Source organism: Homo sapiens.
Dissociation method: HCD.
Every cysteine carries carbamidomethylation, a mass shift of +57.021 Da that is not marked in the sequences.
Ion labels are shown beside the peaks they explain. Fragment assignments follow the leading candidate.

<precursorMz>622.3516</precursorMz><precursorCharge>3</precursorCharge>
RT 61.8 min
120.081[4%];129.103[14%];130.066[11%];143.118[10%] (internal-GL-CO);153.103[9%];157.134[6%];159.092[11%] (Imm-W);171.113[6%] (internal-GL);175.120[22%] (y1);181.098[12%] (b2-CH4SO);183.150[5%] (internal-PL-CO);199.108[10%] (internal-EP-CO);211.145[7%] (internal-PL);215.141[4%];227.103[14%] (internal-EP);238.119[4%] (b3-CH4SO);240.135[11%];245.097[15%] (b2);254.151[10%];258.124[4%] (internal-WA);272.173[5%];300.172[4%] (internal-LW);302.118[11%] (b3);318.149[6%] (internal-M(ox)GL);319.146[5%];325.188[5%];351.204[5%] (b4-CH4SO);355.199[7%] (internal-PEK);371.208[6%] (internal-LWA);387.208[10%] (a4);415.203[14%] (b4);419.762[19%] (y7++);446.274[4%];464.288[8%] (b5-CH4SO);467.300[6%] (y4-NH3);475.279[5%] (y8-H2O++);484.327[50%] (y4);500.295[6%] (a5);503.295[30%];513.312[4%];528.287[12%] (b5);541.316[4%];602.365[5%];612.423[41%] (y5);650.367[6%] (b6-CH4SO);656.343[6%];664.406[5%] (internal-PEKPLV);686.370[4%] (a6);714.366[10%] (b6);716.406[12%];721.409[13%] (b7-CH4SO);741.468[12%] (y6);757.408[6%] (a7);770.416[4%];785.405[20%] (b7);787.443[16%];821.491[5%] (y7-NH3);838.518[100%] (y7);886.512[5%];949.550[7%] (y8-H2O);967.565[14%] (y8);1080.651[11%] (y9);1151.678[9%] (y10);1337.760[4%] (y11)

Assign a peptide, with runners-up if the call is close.
PM(ox)GLLWALEPEKPLVR
Estimated confidence: confident

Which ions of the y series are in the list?
y1, y4, y5, y6, y7, y8, y9, y10 and y11.